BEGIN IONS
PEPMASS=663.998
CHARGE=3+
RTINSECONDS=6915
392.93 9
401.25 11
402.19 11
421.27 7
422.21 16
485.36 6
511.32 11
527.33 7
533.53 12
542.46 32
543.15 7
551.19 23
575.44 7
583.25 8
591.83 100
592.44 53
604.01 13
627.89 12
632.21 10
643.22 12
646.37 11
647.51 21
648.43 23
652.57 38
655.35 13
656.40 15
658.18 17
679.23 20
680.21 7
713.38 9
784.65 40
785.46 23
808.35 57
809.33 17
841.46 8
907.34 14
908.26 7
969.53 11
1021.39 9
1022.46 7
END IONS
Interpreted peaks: b10^2 (591.83) | y6 (808.35) | b13^2 or b6 (784.65) | b9^2 (542.46) | y4 (551.19) | b11-H2O^2 (647.51) | y5 (679.23) | p-H2O^3 (658.18) | y6 iso1 (809.33) | y3 (422.21) | b4 (656.40) | y7 (907.34) | y10^2 (604.01) | b9-H2O^2 (533.53) | y8^2 (511.32) | b8 (969.53) | y8 (1021.39) | b5 (713.38) | b7 (841.46) | y8 iso1 (1022.46) | b7^2 (421.27) | y7 iso1 (908.26) | y5 iso1 (680.21) | y9^2 (575.44) | b3 (527.33) | b8^2 (485.36)
ID: [TMT6plex]-AILEGAGQNVEQEC[Carbamidomethyl]SR
Conf.: 0.99
Elemental formula: C78[13C]4H137N24[15N]O30S | Calculated mass: 1988.9788 Da | Backbone bonds with an ion: 11 of 15 | Neutral mass: 1988.972 Da | Order not shown by the fragments: A1-L3, C14-R16

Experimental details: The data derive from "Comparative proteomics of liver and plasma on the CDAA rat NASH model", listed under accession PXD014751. Sample organism: Rattus norvegicus. Sample conditions: strain: Han Wistar (RjHan:WI); time: 12 weeks on diet; diet: CDAA and CSAA animals mixed in one TMT plex. Peptides were produced with trypsin as the protease. The instrument was Orbitrap Fusion Lumos, and the fragmentation method was CID. Expect fragment mass errors of up to 0.5 m/z.